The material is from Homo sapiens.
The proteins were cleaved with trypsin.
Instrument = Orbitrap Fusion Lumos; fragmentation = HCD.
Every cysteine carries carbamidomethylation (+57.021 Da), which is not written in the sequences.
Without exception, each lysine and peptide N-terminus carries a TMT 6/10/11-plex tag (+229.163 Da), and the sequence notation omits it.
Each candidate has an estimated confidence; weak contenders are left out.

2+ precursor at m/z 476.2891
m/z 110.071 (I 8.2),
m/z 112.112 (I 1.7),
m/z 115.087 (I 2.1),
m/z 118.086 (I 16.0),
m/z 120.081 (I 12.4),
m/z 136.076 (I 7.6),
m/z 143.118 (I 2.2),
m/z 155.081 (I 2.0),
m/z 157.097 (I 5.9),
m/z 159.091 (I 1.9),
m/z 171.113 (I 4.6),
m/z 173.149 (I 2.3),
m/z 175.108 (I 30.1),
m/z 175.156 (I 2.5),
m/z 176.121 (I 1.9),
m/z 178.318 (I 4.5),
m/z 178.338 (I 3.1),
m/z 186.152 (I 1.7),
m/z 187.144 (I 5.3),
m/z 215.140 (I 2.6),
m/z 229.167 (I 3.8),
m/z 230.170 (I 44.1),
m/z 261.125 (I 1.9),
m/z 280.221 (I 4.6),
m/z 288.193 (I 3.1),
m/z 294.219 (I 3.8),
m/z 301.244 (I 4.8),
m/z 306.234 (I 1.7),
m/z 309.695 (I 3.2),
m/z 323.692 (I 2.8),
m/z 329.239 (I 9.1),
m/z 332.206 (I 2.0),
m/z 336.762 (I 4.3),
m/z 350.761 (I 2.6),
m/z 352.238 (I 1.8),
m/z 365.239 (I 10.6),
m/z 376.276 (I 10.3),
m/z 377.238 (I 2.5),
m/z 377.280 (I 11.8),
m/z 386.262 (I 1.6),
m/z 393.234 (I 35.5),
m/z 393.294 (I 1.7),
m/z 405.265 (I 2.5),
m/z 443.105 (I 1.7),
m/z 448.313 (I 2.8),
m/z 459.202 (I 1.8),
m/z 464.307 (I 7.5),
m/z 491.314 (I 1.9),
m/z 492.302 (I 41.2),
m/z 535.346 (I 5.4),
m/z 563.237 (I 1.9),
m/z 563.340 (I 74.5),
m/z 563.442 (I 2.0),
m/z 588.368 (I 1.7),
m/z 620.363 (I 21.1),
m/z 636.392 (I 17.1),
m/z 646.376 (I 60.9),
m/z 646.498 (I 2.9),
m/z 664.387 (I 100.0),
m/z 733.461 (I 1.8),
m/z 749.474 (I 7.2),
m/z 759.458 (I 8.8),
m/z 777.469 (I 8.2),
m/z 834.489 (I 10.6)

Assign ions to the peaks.
- 118.086: y1 +V
- 175.108: y2 +G
- 288.193: y3 +L
- 393.234: b1 +Y
- 492.302: b2 +V
- 563.340: b3 +A
- 664.387: b4 +T
- 777.469: b5 +L
- 834.489: b6 +G
- 157.097: y2-H2O
- 646.376: b4-H2O
- 759.458: b5-H2O
- 365.239: a1
- 464.307: a2
- 535.346: a3
- 636.392: a4
- 749.474: a5
- 143.118: int VA-CO
- 171.113: int VA
- 187.144: int TL-CO
- 215.140: int TL
- 136.076: immonium Y
- 230.170: cleaved tag

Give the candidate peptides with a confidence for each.
YVATLGV - 0.98

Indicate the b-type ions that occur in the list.
b1, b2, b3, b4, b5 and b6.

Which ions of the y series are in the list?
y1, y2 and y3.